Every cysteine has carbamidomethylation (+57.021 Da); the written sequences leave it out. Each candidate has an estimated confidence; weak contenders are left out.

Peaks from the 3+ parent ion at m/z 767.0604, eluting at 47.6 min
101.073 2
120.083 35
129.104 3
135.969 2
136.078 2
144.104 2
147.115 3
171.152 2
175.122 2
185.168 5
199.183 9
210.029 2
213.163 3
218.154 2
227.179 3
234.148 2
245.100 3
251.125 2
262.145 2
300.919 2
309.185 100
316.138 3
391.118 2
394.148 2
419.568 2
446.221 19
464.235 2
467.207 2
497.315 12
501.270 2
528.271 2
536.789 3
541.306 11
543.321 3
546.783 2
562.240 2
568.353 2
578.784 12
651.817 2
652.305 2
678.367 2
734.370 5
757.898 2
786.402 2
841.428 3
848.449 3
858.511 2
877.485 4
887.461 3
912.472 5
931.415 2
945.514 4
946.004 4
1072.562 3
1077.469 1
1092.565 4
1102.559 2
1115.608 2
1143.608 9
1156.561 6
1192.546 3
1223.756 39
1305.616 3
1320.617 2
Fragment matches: 446.221 [y3-H2O+], 578.784 [y9++], 1143.608 [b13+], 1156.561 [y9+], 734.370 [b8+], 912.472 [y7+], 1092.565 [y9-CH4SO+], 1072.562 [b12+], 536.789 [b12++], 841.428 [y6+], 316.138 [internal APM(+15.99)], 136.078 [imm. Y], 175.122 [y1+], 678.367 [y5+], 546.783 [y9-CH4SO++], 501.270 [b11++], 464.235 [y3+], 467.207 [b5+], 1115.608 [a13+], 528.271 [b12-NH3++]
Candidate: ANSGHPGLPLGAAPM(+15.99)AYTLW(+15.99)SR - 0.40; else none of these - 0.60
Observed mass: 2298.159 Da

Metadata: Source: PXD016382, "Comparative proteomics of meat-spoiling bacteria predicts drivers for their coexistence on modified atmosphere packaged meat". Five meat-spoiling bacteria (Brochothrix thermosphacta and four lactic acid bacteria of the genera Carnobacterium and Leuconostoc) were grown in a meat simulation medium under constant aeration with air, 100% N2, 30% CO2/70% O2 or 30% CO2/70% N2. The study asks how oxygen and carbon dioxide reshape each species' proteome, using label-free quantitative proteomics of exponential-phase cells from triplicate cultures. Sample details: material: bacterial cells; medium: meat simulation medium; time: exponential growth phase. The protease here was trypsin. The fragmentation method was HCD, and the measurements were made on Q Exactive HF-X.